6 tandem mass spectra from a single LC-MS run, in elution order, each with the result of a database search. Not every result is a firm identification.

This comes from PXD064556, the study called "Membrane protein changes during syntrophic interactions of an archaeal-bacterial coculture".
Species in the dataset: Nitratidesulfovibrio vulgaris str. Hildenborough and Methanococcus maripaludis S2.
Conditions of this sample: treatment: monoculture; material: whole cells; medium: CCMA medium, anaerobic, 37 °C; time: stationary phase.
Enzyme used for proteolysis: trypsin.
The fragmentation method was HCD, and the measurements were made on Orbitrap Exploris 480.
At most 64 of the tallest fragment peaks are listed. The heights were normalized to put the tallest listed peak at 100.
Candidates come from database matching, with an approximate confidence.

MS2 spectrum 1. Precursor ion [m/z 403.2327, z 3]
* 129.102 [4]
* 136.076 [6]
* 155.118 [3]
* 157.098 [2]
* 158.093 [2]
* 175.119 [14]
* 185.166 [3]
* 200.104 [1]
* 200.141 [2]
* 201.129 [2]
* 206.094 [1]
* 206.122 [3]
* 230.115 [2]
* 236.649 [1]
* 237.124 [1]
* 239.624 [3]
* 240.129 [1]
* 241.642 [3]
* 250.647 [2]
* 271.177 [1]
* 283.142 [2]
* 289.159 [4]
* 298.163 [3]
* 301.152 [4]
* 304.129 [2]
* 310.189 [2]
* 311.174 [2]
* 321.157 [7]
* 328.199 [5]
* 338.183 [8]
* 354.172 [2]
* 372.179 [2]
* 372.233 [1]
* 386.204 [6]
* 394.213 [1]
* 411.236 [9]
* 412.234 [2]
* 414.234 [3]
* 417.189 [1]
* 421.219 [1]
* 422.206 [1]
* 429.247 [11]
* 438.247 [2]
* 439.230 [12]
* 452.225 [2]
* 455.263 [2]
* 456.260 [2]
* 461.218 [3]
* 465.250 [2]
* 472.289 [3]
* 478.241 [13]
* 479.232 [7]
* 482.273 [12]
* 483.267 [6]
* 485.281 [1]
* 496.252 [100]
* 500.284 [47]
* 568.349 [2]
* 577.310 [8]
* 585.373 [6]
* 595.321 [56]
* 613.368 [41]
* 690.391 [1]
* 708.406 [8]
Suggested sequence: KAQTAIVGTYR - 99%
Chemical formula: C53H90N16O16
Explained intensity: 87%
Protein match: Large ribosomal subunit protein uL6 (rpl6, Q6LXD7)
Residues: 62-72
Protein's organism: Methanococcus maripaludis
Peak identities:
mz,ion
129.102,int. VG-28
136.076,immonium Y
157.098,int. VG
158.093,y1-17
175.119,y1
200.104,int. AQ
200.141,b2
206.122,b4-18^2
230.115,int. QT
239.624,y4-18^2
241.642,b5-18^2
250.647,b5^2
283.142,int. AQT-18
289.159,y5-18^2
298.163,y5^2
301.152,int. AQT
310.189,b3-18
311.174,b3-17
321.157,y2-17
328.199,b3
338.183,y2
411.236,b4-18
414.234,int. QTAI
421.219,y3-18
422.206,y3-17
429.247,b4
439.230,y3
472.289,a5
478.241,y4-18
482.273,b5-18
496.252,y4
500.284,b5
577.310,y5-18
585.373,a6
595.321,y5
613.368,b6
690.391,y6-18
708.406,y6

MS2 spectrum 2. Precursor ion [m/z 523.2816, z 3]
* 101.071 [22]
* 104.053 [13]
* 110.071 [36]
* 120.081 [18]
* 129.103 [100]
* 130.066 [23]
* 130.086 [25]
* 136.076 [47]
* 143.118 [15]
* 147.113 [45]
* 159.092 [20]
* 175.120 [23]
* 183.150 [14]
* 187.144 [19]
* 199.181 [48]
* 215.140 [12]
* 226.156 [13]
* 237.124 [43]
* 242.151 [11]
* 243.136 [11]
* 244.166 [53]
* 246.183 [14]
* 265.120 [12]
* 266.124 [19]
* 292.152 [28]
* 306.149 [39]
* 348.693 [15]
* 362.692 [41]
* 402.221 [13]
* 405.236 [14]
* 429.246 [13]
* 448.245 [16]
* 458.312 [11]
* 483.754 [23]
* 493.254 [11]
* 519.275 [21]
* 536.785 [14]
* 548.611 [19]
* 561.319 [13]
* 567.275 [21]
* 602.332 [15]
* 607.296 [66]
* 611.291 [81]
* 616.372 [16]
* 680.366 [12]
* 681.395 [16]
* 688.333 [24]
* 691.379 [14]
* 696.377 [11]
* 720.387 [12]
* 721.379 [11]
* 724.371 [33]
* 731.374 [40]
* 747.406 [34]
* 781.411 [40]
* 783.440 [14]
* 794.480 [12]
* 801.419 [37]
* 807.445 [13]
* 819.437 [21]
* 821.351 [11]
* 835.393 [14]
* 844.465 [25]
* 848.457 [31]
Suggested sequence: TDRTHLIEAWTPK - 99%
Chemical formula: C70H110N20O21
Explained intensity: 39%
Protein match: A-type ATP synthase subunit I (atpI, Q6LYF2)
Residues: 304-316
Protein's organism: Methanococcus maripaludis
Peak identities:
mz,ion
110.071,immonium H
129.103,y1-18
130.086,y1-17
147.113,y1
159.092,immonium W
226.156,y2-18
244.166,y2
306.149,b5^2
362.692,b6^2
483.754,b8^2
519.275,b9^2
602.332,y5
611.291,b5
696.377,a6
724.371,b6
731.374,y6
844.465,y7

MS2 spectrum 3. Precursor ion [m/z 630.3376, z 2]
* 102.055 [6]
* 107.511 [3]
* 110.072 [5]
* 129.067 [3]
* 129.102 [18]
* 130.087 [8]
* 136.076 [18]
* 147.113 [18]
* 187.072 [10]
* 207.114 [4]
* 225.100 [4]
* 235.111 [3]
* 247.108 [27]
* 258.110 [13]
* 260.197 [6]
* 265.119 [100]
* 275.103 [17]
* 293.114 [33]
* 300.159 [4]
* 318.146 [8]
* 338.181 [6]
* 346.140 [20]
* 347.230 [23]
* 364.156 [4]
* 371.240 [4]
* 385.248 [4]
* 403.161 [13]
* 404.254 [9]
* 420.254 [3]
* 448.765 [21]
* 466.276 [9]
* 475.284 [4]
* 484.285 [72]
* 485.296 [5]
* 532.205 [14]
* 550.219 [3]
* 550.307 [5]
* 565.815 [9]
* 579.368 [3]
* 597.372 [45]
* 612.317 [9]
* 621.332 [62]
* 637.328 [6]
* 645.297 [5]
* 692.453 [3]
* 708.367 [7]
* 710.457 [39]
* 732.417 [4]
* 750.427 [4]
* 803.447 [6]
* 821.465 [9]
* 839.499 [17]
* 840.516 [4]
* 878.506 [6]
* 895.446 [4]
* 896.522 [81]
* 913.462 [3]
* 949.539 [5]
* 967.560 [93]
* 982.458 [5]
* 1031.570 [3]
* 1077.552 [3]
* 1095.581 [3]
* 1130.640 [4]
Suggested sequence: EYAGEILHSLK - 99%
Chemical formula: C57H90N14O18
Explained intensity: 83%
Protein match: acetate--CoA ligase (ADP-forming) (acd, Q6M0L7)
Residues: 629-639
Protein's organism: Methanococcus maripaludis
Peak identities:
mz,ion
102.055,a1
110.072,immonium H
129.067,int. AG
129.102,y1-18
130.087,y1-17
136.076,immonium Y
147.113,y1
187.072,int. GE
225.100,int. HS
258.110,int. AGE
260.197,y2
265.119,a2
275.103,b2-18
293.114,b2
300.159,int. GEI
338.181,int. LHS
346.140,b3-18
347.230,y3
403.161,b4-18
420.254,y7^2
448.765,y8^2
466.276,y4-18
484.285,y4
532.205,b5-18
550.219,b5
565.815,y10^2
579.368,y5-18
597.372,y5
621.332,precursor-18^2
692.453,y6-18
710.457,y6
839.499,y7
878.506,y8-18
896.522,y8
967.560,y9
982.458,b9-18

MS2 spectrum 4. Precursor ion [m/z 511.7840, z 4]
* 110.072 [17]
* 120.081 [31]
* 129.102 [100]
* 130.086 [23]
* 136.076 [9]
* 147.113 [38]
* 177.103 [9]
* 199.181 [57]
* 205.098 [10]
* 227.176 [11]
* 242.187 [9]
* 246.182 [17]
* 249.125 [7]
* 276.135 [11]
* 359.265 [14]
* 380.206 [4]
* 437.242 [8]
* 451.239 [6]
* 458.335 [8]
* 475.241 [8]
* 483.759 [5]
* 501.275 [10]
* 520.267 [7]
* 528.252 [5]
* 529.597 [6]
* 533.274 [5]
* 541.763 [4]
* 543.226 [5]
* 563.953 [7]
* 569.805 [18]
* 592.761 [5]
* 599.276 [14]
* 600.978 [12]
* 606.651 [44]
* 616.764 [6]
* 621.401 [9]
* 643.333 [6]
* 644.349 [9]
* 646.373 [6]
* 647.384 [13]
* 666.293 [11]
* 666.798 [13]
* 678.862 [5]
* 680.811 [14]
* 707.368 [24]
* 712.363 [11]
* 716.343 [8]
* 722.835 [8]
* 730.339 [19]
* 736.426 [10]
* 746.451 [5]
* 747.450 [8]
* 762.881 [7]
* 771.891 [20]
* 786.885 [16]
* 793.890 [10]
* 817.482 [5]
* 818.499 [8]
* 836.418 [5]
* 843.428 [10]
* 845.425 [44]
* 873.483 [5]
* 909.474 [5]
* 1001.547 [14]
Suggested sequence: IIKFEGAFHGAHDYVLVK - 99%
Chemical formula: C98H146N24O24
Explained intensity: 74%
Protein match: Glutamate-1-semialdehyde 2,1-aminomutase (hemL, Q6M0P5)
Residues: 138-155
Protein's organism: Methanococcus maripaludis
Peak identities:
mz,ion
110.072,immonium H
120.081,immonium F
129.102,y1-18
130.086,y1-17
136.076,immonium Y
147.113,y1
199.181,a2
227.176,b2
242.187,int. IK
246.182,y2
276.135,int. GAF
359.265,y3
380.206,y10^3
437.242,y7^2
458.335,y4
475.241,b13^3
501.275,y9^2
529.597,b14^3
563.953,y15^3
569.805,y10^2
606.651,y16^3
621.401,y5
643.333,y11^2
644.349,y17^3
678.862,y12^2
707.368,y13^2
712.363,b13^2
736.426,y6
762.881,y14-18^2
771.891,y14^2
793.890,b14^2
836.418,y15-18^2
843.428,b15^2
845.425,y15^2
873.483,y7
909.474,y16^2
1001.547,y9

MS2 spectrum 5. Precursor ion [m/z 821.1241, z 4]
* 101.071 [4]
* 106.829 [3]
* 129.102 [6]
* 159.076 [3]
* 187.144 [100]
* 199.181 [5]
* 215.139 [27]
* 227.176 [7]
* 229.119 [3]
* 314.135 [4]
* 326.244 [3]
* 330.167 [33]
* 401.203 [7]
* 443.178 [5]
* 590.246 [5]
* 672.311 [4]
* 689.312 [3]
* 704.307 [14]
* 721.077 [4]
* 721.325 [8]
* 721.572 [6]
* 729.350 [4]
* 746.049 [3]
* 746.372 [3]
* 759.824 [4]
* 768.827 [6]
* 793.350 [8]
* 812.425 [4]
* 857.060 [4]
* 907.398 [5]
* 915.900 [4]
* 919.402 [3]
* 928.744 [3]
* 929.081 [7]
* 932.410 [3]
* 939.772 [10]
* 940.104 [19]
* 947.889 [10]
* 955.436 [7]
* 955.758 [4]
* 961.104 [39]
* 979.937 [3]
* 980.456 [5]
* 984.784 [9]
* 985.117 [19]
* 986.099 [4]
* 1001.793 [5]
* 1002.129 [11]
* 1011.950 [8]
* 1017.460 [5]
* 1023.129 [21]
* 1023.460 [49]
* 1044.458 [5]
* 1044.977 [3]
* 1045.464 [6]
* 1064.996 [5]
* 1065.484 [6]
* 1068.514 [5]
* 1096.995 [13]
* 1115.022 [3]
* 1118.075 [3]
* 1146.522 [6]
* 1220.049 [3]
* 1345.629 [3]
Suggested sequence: TLDAPTDEFVGLKGGEDEPHEHNPM(ox)MGWR - 55%; or TLDAPTDEFVGLKGGEDEPHEHNPMM(ox)GWR - 45%
Protein match: Phosphoenolpyruvate synthase (ppsA, Q6LY97)
Residues: 539-567
Protein's organism: Methanococcus maripaludis
Peak identities under the best match:
mz,ion
187.144,a2
215.139,b2
229.119,int. LD
314.135,int. PTD
330.167,b3
401.203,b4
443.178,int. PTDE
590.246,int. PTDEF
672.311,y11-64^2
689.312,int. PTDEFV
704.307,y11^2
729.350,y6-64
759.824,y12-18^2
768.827,y12^2
793.350,y6
907.398,y7
928.744,y24^3
929.081,y24^3 isotope
947.889,y16^2
955.436,b26^3
961.104,y25^3
979.937,y17-64^2
980.456,y8-64
984.784,y26^3
985.117,y26^3 isotope
1011.950,y17^2
1023.129,y27^3
1023.460,y27^3 isotope
1044.458,y8
1045.464,y8 isotope
1064.996,y19-64^2
1096.995,y19^2
1146.522,b11
1220.049,y21^2

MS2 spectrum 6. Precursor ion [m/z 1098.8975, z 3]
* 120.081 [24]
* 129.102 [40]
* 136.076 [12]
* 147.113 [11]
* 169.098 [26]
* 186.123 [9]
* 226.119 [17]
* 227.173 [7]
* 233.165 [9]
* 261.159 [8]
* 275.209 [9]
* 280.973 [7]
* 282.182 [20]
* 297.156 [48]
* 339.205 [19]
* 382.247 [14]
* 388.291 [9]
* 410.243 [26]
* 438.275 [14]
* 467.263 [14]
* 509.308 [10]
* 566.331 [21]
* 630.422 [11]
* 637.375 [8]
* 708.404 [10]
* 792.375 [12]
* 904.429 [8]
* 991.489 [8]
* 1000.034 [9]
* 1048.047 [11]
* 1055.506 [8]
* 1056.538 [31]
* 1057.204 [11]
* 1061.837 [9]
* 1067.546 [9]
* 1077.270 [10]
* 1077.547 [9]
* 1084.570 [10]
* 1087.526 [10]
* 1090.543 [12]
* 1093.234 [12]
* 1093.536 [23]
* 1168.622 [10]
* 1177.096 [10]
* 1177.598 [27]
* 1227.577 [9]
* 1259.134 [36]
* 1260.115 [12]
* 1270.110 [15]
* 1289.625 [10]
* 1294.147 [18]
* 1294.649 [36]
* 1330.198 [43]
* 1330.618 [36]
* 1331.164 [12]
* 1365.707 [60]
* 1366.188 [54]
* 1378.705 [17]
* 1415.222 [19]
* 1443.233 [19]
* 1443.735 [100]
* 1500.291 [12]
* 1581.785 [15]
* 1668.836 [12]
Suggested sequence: GAPAIGVAAAYGMALAELNGEDMEKAYLELKK - 90%
Chemical formula: C146H236N36O46S2
Explained intensity: 34%
Protein match: Putative methylthioribose-1-phosphate isomerase (aIF-2B I, Q6LWT8)
Residues: 51-82
Protein's organism: Methanococcus maripaludis
Peak identities:
mz,ion
129.102,y1-18
136.076,immonium Y
147.113,y1
226.119,b3
275.209,y2
282.182,int. PAI
297.156,b4
339.205,int. PAIG
382.247,a5
388.291,y3
410.243,b5
438.275,int. PAIGV
467.263,b6
509.308,int. PAIGVA
566.331,b7
630.422,y5
637.375,b8
708.404,b9
1093.234,precursor-17^3
1177.096,y21^2
1294.147,y23^2
1294.649,y23^2 isotope
1443.233,y27^2